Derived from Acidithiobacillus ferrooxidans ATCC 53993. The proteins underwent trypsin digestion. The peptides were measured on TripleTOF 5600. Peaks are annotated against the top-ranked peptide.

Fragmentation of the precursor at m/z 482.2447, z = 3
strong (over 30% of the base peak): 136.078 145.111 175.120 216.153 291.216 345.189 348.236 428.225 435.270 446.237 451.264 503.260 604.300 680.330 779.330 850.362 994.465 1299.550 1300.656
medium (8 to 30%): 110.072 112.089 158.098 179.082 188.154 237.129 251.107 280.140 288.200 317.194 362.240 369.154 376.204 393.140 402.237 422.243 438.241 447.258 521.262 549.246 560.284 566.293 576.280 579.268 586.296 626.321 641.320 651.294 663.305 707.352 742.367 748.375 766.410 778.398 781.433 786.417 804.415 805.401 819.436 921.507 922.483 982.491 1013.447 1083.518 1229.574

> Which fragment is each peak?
{"b_7": 994.47, "y_3": 451.26, "imm. Y": 136.08, "y_1": 175.12, "b_3-H2O": 428.23, "y_5": 680.33, "b_2": 345.19, "b_3": 446.24, "y_4": 566.29, "y_5-NH3": 663.31, "y_7-NH3": 982.49, "b_8²⁺": 579.27, "b_5-NH3": 748.38, "a_1": 188.15, "y_8-NH3": 1083.52, "y_9": 1229.57, "y_2": 288.20, "a_2": 317.19, "internal-NDY": 393.14}

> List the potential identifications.
[iTRAQ4plex]-AETYRNDYLR
Confidence in the match: 0.99